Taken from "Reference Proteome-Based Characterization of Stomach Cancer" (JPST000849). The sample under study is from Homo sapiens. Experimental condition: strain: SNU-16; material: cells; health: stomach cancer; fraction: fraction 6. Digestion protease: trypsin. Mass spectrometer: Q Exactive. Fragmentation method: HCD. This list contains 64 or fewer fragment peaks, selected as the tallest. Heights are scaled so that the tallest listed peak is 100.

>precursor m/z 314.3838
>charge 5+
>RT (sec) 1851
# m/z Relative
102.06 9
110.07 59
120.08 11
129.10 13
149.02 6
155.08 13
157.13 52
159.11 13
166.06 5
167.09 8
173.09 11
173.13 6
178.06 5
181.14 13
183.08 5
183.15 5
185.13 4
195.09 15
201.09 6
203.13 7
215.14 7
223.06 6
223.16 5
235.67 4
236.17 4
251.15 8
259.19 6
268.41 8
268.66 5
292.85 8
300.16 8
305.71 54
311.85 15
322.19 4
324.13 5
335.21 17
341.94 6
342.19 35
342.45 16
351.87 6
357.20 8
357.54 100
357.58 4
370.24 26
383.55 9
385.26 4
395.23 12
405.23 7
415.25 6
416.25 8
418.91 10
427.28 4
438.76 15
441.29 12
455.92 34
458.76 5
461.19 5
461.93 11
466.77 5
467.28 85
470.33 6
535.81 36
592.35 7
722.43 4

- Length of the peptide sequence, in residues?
  Its length is 14 residues.

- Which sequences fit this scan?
  AIEALHGHELR[Label:13C(6)]PGR[Label:13C(6)]
Certainty: 99%
Not ruled out: none

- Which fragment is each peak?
  y1	181.14
y3	335.21
y5²⁺	305.71
y6²⁺	370.24
y7²⁺	438.76
y7³⁺	292.85
y8²⁺	467.28
y8³⁺	311.85
y9²⁺	535.81
y9³⁺	357.54
y10²⁺	592.35
y10³⁺	395.23
y11³⁺	418.91
y12³⁺	461.93
b2	185.13
y6-NH3	722.43
y8-NH3²⁺	458.76
a2	157.13
internal PG	155.08
internal HG-CO	167.09
internal EA-CO	173.09
internal EA-H2O	183.08
internal HG	195.09
internal EA	201.09
internal LH-CO	223.16
internal LH	251.15
internal ALH	322.19
internal GHE	324.13
internal HGHE	461.19
Imm-E	102.06
Imm-H	110.07

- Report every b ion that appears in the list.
  b2.

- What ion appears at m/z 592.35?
  The signal at m/z 592.35 is annotated y10²⁺: the last 10 residues (LHGHELRPGR), charge 2+.